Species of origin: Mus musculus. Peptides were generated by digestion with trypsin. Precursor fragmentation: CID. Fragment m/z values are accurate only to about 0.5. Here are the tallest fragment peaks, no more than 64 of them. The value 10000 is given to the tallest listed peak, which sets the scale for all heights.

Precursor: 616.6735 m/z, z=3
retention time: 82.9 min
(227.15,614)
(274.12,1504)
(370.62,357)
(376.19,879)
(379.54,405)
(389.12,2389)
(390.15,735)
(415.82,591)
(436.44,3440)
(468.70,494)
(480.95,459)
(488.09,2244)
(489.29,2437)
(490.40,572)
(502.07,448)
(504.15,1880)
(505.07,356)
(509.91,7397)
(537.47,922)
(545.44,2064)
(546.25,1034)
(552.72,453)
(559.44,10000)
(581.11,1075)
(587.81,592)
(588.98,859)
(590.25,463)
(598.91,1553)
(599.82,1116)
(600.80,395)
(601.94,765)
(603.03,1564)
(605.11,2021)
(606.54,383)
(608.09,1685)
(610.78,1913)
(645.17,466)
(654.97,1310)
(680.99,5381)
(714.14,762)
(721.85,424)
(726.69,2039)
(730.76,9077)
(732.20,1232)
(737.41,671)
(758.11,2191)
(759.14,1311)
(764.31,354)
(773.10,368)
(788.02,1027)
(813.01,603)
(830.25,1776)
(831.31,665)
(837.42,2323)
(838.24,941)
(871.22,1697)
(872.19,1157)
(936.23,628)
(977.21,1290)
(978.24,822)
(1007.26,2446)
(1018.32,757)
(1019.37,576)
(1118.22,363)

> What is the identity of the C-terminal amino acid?
The residue is arginine (R).

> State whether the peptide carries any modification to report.
Yes (a TMT 6/10/11-plex tag on the N-terminus).

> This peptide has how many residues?
Number of residues: 14.

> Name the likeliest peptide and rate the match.
(+229.16)-VNDSILFVNEVDVR (firm)

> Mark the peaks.
274.12 y2
389.12 y3
390.15 y3 13C
415.82 y7^2
436.44 b6^2
488.09 y4
489.29 y8^2
509.91 b7^2
545.44 y9^2
559.44 b8^2
610.78 parent-18^3
645.17 b4
680.99 b10^2
714.14 y6-17
730.76 b11^2
758.11 b5
759.14 b5 13C
788.02 b12^2
830.25 y7
831.31 y7 13C
837.42 b13^2
871.22 b6
872.19 b6 13C
977.21 y8
978.24 y8 13C
1018.32 b7
1019.37 b7 13C

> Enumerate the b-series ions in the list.
b4, b5, b6, b7, b8, b10, b11, b12 and b13.

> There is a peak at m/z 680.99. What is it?
The signal at m/z 680.99 corresponds to b10^2, namely the first 10 residues (VNDSILFVNE), charge 2+.

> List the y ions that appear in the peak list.
y2, y3, y4, y7, y8 and y9.

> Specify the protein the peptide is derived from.
Disks large homolog 4 (Dlg4, Q62108), residues 113 to 126; number of other genes with the same peptide: 3.